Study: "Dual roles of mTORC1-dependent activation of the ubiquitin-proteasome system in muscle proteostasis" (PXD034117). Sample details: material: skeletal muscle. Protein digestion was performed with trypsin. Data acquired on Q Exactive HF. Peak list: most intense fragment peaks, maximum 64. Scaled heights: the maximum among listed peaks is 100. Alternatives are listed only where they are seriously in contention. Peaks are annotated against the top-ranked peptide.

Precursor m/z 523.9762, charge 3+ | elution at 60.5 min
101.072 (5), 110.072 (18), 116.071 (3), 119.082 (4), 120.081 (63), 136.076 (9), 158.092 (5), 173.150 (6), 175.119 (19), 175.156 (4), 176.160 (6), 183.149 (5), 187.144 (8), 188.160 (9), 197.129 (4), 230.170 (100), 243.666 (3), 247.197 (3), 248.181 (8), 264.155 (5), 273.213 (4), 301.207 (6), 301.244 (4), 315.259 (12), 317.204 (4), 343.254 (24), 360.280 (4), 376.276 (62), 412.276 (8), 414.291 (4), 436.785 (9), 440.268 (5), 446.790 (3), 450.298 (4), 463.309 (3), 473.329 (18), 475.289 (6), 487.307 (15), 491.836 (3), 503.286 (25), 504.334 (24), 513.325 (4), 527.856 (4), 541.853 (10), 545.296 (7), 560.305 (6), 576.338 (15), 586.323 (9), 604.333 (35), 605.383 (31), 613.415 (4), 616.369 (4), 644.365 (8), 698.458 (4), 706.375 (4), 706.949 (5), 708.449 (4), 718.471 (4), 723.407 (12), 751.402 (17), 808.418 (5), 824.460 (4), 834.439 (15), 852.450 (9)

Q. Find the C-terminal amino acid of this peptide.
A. Lysine, written K.

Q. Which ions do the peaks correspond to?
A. 376.276 = y1, 504.334 = y2, 605.383 = y3, 718.471 = y4, 343.254 = b1, 503.286 = b2, 604.333 = b3, 751.402 = b4, 852.450 = b5, 487.307 = y2-NH3, 586.323 = b3-H2O, 834.439 = b5-H2O, 315.259 = a1, 475.289 = a2, 576.338 = a3, 723.407 = a4, 824.460 = a5, 101.072 = imm Q, 120.081 = imm F, 230.170 = cleaved tag

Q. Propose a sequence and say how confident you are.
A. (tmt)-LC(cam)TFTITQK(tmt) [near certain]

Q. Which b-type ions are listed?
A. b1, b2, b3, b4 and b5.

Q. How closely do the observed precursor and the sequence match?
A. Against the calculated m/z of 523.9740, the error is +4.2 ppm.

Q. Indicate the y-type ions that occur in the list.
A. y1, y2, y3 and y4.

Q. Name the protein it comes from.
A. E3 ubiquitin-protein ligase UBR4 (Ubr4, A2AN08), residues 1660 to 1668.